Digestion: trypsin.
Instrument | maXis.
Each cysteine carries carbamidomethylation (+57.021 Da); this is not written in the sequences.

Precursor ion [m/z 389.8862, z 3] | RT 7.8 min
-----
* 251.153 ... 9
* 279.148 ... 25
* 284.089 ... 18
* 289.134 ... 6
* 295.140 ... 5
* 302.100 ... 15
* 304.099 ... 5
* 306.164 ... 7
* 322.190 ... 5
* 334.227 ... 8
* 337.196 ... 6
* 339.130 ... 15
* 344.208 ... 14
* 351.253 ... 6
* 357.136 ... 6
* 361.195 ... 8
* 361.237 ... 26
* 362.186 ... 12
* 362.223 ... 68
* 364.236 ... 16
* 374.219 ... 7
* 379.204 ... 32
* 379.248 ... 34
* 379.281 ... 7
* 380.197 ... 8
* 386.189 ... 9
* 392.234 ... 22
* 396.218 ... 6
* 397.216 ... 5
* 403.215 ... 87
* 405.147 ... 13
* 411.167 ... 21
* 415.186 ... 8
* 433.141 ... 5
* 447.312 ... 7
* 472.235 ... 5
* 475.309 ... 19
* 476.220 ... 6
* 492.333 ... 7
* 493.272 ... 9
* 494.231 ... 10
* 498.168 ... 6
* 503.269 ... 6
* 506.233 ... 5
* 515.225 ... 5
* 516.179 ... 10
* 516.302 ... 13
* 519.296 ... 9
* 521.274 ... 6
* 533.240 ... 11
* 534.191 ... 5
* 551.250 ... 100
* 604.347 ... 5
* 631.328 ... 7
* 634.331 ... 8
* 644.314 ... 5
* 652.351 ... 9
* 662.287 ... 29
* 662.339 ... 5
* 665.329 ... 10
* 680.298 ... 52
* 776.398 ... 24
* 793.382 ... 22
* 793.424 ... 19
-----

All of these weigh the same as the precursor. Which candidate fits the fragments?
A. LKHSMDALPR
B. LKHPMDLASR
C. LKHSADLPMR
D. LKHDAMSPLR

Choice C (LKHSADLPMR). Matched fragment ions of the b and y series: 1 for A, 1 for B, 6 for C and 1 for D.

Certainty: 98%
Fragment ions: 289.13 (y2-NH3+) | 306.16 (y2+) | 351.25 (a3+) | 361.24 (b3-H2O+) | 362.22 (b3-NH3+) | 374.22 (b7-H2O++) | 379.25 (b3+) | 386.19 (y3-NH3+) | 403.22 (y3+) | 411.17 (int HSAD) | 516.30 (y4+) | 631.33 (y5+) | 634.33 (b6-H2O+) | 652.35 (b6+)